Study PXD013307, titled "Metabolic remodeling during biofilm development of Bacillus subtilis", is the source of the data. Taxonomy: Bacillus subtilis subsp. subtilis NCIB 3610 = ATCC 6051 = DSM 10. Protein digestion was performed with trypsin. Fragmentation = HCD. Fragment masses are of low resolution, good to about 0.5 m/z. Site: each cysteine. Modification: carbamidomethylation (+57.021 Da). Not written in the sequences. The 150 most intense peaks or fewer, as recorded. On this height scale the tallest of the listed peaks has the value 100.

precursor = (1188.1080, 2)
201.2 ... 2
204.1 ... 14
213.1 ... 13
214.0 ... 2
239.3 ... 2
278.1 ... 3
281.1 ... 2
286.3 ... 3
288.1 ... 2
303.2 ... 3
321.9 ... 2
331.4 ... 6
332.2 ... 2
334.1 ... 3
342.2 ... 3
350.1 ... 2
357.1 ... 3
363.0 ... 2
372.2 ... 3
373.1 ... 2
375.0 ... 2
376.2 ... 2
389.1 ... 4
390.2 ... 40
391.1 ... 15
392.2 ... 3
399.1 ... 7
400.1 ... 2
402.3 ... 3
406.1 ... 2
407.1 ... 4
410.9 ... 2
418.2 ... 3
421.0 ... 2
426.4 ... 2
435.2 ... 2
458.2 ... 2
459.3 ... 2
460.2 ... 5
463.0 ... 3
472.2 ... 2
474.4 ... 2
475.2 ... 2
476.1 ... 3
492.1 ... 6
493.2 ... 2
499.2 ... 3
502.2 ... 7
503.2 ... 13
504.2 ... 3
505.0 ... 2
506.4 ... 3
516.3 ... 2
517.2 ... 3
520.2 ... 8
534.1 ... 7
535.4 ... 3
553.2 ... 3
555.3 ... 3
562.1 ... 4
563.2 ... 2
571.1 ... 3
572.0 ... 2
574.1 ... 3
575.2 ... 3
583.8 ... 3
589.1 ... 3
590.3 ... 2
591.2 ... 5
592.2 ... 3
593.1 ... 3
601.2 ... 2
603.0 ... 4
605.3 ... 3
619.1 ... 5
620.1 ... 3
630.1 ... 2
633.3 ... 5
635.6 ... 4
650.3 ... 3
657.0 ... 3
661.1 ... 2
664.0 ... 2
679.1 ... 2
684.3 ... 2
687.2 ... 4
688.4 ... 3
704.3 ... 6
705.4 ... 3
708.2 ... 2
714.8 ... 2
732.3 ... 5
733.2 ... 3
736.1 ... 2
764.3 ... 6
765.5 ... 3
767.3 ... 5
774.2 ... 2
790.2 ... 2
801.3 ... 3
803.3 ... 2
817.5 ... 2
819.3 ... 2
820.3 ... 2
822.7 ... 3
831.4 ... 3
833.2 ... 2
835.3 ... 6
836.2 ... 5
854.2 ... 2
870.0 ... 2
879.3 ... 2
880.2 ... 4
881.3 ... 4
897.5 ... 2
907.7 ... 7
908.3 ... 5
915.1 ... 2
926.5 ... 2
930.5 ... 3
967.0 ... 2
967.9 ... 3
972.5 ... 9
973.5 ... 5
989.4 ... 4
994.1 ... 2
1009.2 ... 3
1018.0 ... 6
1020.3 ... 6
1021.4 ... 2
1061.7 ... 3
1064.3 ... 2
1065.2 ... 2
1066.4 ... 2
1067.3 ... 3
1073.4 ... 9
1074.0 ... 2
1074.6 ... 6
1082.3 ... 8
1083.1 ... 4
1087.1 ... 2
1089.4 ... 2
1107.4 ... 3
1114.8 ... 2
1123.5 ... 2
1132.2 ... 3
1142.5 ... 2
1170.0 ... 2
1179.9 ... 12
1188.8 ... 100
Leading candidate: LVEGYGLSEASPVTHANFIWGK
Probability: 99%
Mods: none
Chemical formula: C110H163N27O32
Precursor mass error: +2.4 ppm
Share of listed intensity explained: 32%
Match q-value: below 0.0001
Organism: Bacillus subtilis
Measured neutral mass: 2374.201 Da
Peak labels:
204.1 → y2+
213.1 → b2+
342.2 → b3+
390.2 → y3+
391.1 → y3+ isotope
399.1 → b4+
400.1 → b4+ isotope
503.2 → y4+
504.2 → y4+ isotope
534.1 → a5+
562.1 → b5+
591.2 → a6+
601.2 → b6-H2O+
619.1 → b6+
620.1 → b6+ isotope
633.3 → y5-NH3+
635.6 → y11++
650.3 → y5+
704.3 → a7+
732.3 → b7+
764.3 → y6+
765.5 → y6+ isotope
801.3 → b8-H2O+
819.3 → b8+
835.3 → y7+
907.7 → y17++
972.5 → y8+
973.5 → y8+ isotope
1073.4 → y9+